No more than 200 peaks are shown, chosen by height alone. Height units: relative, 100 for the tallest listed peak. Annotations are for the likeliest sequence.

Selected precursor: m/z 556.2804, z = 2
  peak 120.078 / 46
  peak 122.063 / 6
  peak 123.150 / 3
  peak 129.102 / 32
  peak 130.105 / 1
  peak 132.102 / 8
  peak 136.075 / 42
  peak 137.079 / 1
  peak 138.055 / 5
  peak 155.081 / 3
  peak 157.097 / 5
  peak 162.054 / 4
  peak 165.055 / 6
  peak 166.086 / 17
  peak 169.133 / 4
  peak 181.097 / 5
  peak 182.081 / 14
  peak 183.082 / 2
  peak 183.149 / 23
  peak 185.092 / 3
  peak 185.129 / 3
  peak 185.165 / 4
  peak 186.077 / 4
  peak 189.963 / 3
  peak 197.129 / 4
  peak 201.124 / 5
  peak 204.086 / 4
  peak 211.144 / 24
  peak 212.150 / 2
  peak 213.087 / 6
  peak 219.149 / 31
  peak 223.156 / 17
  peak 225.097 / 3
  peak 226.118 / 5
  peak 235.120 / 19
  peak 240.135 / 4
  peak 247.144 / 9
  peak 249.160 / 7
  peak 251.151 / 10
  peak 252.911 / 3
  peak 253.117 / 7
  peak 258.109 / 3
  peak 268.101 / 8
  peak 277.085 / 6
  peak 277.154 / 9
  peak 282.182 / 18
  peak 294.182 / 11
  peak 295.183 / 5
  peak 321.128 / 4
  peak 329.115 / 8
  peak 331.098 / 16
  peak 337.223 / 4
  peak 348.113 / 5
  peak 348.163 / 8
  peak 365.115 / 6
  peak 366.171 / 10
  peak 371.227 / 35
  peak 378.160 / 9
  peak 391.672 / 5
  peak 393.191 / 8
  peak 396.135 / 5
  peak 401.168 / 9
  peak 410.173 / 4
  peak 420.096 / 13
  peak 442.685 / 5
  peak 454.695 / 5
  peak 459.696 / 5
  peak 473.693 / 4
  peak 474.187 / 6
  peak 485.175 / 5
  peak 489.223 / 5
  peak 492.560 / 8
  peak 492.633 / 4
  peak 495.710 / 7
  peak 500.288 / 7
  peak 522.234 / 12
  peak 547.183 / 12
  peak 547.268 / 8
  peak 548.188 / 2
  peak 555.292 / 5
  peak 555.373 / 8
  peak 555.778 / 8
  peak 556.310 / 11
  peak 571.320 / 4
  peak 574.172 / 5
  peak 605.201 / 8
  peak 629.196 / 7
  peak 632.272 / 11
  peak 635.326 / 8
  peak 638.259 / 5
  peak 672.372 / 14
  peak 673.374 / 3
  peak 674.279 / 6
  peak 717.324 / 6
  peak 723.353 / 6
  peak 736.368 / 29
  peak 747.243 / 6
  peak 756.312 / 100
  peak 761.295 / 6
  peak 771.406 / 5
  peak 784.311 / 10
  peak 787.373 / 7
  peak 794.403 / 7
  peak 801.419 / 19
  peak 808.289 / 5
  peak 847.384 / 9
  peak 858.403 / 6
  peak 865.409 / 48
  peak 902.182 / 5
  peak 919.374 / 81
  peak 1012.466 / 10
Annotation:
y(3)	393.191
y(4)	522.234
y(6)	736.368
y(7)	865.409
b(2)	247.144
y(5)-CH4SO	571.320
y(6)-CH4SO	672.372
a(2)	219.149
precursor-H2O^2+	547.268
y(6)-CH4SO iso1	673.374
Candidates:
1. VFETLEARM[Oxidation] - 0.99
PTMs: oxidation on M9; Elemental formula: C48H78N12O16S; Calculated mass: 1110.5379 Da; Precursor mass error: +7.5 ppm; Share of listed intensity explained: 14%; Protein match: Nuclear factor NF-kappa-B p105 subunit (NFKB1, P19838); Position in protein: 149-157; Taxon: Homo sapiens; Precursor neutral mass: 1110.546 Da; Residues whose order the peaks leave open: V1-F2, T4-L5, A7-M9

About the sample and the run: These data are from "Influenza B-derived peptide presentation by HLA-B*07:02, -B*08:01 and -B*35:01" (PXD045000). Material from Homo sapiens was analysed. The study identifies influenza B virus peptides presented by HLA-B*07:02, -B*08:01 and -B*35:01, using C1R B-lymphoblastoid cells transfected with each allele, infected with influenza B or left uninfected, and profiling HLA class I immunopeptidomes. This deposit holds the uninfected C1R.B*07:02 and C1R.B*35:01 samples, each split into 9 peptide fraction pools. Sample conditions: strain: C1R.B*35:01; material: B-lymphoblastoid cells; genotype: transfected with HLA-B*35:01; treatment: uninfected; extract: HLA class I peptides immunopurified with W6/32 antibody; fraction: pool 1. Digestion enzyme: none used. The measurements were made on Q Exactive.